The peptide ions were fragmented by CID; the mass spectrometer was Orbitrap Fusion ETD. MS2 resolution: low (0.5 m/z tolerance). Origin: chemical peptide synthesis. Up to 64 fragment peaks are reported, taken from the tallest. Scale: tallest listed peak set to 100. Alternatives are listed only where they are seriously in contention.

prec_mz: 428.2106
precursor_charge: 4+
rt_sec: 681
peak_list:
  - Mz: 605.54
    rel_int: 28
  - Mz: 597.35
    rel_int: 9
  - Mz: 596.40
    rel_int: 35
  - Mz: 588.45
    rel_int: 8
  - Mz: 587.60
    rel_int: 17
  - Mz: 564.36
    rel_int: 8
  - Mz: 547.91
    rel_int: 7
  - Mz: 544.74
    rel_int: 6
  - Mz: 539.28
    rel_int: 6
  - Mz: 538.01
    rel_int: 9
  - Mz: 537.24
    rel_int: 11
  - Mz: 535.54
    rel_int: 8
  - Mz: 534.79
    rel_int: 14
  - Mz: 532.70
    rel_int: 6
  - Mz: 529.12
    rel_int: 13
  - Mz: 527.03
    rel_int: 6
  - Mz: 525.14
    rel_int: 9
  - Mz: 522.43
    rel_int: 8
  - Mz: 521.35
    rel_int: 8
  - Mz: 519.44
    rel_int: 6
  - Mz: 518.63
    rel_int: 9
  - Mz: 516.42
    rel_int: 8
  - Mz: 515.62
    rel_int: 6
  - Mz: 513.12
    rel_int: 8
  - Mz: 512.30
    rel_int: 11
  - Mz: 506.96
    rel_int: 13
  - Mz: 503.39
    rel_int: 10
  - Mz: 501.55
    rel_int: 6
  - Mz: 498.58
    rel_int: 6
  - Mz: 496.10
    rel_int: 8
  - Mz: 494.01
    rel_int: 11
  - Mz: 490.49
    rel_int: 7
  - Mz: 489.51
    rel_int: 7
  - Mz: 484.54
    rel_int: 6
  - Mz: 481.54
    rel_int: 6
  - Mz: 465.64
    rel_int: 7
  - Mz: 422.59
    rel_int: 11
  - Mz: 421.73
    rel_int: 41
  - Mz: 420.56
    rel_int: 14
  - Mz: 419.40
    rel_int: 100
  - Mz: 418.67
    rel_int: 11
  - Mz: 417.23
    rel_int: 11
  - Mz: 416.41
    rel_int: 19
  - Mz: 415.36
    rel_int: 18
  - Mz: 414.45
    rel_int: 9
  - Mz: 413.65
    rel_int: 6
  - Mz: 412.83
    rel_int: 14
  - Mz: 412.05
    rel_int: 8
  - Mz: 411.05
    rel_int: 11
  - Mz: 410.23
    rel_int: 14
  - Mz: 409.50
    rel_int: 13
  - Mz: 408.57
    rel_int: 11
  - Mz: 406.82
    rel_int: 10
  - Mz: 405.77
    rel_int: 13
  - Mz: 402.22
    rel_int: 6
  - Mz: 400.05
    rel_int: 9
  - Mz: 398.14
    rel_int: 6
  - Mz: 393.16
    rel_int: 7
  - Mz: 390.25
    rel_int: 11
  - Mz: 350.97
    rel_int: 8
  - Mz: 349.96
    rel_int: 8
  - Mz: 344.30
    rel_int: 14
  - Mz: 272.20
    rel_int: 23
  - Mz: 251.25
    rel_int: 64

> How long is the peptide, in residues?
It has 16 residues.

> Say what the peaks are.
y2 +PR	272.20
y4 2+ +TK	251.25
y9 2+	494.01
y10 2+ +S	537.24
b10 2+	512.30
b12 2+ +AD	605.54
b12-H2O 2+	596.40

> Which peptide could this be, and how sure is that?
HSSSHTSGIEADTKPR (almost certain)

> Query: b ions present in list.
b10 and b12.

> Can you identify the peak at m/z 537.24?
The ion at m/z 537.24 is y10 2+, corresponding to the last 10 residues (SGIEADTKPR), charge 2+.

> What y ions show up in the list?
y2, y4, y9 and y10.